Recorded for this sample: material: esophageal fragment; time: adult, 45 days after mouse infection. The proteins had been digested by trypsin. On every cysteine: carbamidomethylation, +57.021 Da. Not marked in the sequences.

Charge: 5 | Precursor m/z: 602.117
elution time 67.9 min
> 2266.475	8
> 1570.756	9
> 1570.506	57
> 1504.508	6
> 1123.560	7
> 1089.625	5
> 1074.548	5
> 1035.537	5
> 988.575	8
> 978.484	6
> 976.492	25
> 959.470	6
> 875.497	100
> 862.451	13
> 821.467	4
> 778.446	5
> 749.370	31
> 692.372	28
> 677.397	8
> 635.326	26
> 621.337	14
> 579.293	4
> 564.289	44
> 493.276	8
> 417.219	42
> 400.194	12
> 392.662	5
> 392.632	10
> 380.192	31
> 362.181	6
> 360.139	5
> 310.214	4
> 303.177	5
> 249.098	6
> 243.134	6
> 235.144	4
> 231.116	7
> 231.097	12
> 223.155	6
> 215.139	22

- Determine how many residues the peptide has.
  25 amino acid residues.

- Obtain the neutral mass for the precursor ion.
  3005.549 Da; that is (m/z − 1.00728) times 5.

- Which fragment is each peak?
  a2+ (215.14); TE internal (231.10); b2+ (243.13); y2+ (303.18); TEE internal (360.14); b3-H2O+ (362.18); b3+ (380.19); y3-NH3+ (400.19); y3+ (417.22); b4+ (493.28); y4+ (564.29); b5+ (621.34); y5+ (635.33); b6+ (692.37); y6+ (749.37); y7+ (862.45); y8-NH3+ (959.47); y8+ (976.49); b9+ (1035.54); y9+ (1123.56)

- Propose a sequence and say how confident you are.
  IEHIQALTEELNKLNHFNINAFNQR, confident, 99%